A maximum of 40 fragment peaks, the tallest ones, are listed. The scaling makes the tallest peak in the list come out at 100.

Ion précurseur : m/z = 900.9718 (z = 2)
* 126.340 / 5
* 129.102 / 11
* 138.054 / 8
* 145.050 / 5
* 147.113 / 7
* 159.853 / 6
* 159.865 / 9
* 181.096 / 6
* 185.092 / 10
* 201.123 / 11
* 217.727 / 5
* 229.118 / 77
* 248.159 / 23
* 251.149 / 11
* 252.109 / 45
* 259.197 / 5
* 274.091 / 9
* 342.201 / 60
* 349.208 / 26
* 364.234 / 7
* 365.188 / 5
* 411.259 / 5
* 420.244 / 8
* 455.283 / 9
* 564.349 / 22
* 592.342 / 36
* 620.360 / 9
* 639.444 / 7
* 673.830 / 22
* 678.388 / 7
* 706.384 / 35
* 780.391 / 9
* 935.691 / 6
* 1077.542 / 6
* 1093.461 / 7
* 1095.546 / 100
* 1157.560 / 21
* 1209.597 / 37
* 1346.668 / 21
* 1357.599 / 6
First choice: VELLHNPAFC[Carbamidomethyl]SLATTK (high)
Error: +2.8 ppm; Backbone bonds with an ion: 11 of 15; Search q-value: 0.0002; Source protein: Complement C3 (C3, P01024); Protein positions: 864-879; Measured neutral mass: 1799.929 Da
Fragment assignments:
129.10: y1-H2O
147.11: y1
201.12: a2
229.12: b2
248.16: y2
251.15: int(LH)
252.11: int(HN)
342.20: b3
349.21: y3
364.23: int(LLH)
420.24: y4
455.28: b4
564.35: a5
592.34: b5
620.36: y6
673.83: y12++
678.39: a6
706.38: b6
780.39: y7
1077.54: y10-H2O
1095.55: y10
1209.60: y11
1346.67: y12

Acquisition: The sample analysed here came from Homo sapiens. Experimental condition: material: cerebrospinal fluid. Cleaved with trypsin. Which instrument? Q Exactive. Fragments with a clear isotope pattern were recalculated as singly charged ions.